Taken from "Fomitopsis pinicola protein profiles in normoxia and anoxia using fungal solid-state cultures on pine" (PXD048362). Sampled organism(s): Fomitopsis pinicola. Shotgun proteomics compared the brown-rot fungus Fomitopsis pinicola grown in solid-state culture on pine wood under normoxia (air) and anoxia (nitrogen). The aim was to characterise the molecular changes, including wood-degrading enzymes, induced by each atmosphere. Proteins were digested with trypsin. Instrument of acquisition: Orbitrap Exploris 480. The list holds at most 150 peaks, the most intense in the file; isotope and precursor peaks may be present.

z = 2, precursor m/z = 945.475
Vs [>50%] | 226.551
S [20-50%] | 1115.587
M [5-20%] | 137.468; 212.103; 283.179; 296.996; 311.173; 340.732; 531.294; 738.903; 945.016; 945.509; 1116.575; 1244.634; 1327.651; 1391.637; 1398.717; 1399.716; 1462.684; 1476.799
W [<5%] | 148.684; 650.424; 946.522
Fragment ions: 531.294 -> y4; 1115.587 -> y9; 1244.634 -> y10; 1391.637 -> y11; 1462.684 -> y12; 212.103 -> b3-H2O; 311.173 -> b4-H2O
ID: AASVVAM[+15.9949]EPSTLWQLDR
Match probability: 0.90
Modifications: oxidation on M7; Calculated mass: 1888.9353 Da; Matched intensity: 28%; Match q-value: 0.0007; Measured neutral mass: 1888.935 Da; Stretches of unproven order: A1-V5, P9-W13, Q14-R17